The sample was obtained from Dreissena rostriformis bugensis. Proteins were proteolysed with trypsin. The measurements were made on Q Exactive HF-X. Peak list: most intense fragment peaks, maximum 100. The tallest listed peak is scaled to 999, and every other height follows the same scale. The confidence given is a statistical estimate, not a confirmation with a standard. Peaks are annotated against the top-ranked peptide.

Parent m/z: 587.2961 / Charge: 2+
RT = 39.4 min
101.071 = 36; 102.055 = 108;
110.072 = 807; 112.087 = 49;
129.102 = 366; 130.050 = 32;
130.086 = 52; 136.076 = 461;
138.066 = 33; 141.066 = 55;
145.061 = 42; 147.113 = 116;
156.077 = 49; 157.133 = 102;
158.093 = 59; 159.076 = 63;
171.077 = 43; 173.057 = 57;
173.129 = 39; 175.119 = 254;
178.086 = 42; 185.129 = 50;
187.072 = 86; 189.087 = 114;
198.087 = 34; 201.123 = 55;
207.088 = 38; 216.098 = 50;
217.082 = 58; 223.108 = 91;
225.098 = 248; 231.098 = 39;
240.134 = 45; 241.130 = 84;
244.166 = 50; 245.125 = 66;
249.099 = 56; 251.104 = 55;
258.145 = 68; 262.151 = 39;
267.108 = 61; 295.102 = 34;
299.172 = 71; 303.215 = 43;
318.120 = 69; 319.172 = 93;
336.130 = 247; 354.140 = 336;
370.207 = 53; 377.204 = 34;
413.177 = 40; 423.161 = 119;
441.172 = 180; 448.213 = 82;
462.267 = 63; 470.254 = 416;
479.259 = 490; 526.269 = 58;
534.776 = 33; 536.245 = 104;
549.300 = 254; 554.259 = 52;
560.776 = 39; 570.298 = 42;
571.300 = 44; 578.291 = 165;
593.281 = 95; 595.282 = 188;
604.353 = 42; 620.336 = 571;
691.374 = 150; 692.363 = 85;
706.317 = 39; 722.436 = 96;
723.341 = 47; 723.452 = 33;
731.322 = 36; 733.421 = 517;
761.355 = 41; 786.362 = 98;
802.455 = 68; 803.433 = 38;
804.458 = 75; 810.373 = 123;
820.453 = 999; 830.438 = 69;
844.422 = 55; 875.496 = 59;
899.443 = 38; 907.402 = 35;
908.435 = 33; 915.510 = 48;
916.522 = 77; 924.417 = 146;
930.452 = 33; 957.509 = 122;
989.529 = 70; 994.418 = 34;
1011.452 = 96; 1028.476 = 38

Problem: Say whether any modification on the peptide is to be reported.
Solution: No, none to report.

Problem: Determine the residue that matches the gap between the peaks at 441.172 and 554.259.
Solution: The residue matching the gap of 113.087 is leucine or isoleucine (L/I), residue mass 113.084.

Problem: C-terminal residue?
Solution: R = arginine.

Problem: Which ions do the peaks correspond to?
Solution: 175.119 -> y1 +R, 262.151 -> y2 +S, 462.267 -> y4 +SL, 549.300 -> y5 +S, 620.336 -> y6 +A, 733.421 -> y7 +L, 820.453 -> y8 +S, 957.509 -> y9 +H, 479.259 -> y9++, 217.082 -> b2 +SE, 354.140 -> b3 +H, 441.172 -> b4 +S, 554.259 -> b5 +L, 158.093 -> y1-NH3, 245.125 -> y2-NH3, 803.433 -> y8-NH3, 470.254 -> y9-H2O++, 534.776 -> y10-H2O++, 336.130 -> b3-H2O, 423.161 -> b4-H2O, 536.245 -> b5-H2O, 189.087 -> a2, 413.177 -> a4, 578.291 -> precursor-H2O++, 141.066 -> internal-AS-H2O, 157.133 -> internal-LA-CO, 159.076 -> internal-AS, 173.129 -> internal-SL-CO, 185.129 -> internal-LA, 201.123 -> internal-SL, 207.088 -> internal-HS-H2O, 225.098 -> internal-HS, 249.099 -> internal-EH-H2O, 267.108 -> internal-EH, 102.055 -> imm. E, 110.072 -> imm. H, 112.087 -> imm. R-NH3

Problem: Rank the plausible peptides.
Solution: {"SEHSLASSLSR": "99%"}

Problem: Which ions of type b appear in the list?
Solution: b2, b3, b4 and b5.